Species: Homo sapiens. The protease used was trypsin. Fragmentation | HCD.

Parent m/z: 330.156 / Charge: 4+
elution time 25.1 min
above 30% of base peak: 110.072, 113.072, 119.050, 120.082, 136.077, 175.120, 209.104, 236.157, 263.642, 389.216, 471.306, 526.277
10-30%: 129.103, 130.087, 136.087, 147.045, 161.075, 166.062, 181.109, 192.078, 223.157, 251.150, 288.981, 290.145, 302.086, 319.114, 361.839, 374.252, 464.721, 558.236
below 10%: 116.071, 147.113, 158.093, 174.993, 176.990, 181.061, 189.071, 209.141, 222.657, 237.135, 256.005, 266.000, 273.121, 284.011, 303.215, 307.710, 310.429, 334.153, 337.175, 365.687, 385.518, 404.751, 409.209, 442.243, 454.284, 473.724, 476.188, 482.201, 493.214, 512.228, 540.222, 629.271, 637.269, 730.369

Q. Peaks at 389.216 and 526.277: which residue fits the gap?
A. Observed 137.061, residue mass 137.059, matched to histidine (H).

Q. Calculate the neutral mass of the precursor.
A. The expression (m/z − 1.00728) × 4 evaluates to 1316.595 Da.

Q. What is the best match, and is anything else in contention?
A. YAHQ[Deamidated]SGFHVDR (prob. 99%)

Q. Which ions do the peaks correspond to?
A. 175.120 is y1, 290.145 is y2, 389.216 is y3, 526.277 is y4, 263.642 is y4^2, 337.175 is y5^2, 730.369 is y6, 365.687 is y6^2, 473.724 is y8^2, 361.839 is y9^3, 385.518 is y10^3, 158.093 is y1-17, 273.121 is y2-17, 464.721 is y8-18^2, 181.109 is internal-AH-28, 209.104 is internal-AH, 209.141 is internal-HV-28, 237.135 is internal-HV, 110.072 is immonium H, 120.082 is immonium F, 136.077 is immonium Y

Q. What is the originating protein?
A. Isoleucine--tRNA ligase, cytoplasmic (IARS1, P41252), residues 71 to 81.

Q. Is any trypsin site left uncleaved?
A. None.

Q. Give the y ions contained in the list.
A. y1, y2, y3, y4, y5, y6, y8, y9 and y10.

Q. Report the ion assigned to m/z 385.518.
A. The identity of the m/z 385.518 peak is y10^3: the last 10 residues (AHQSGFHVDR), charge 3+.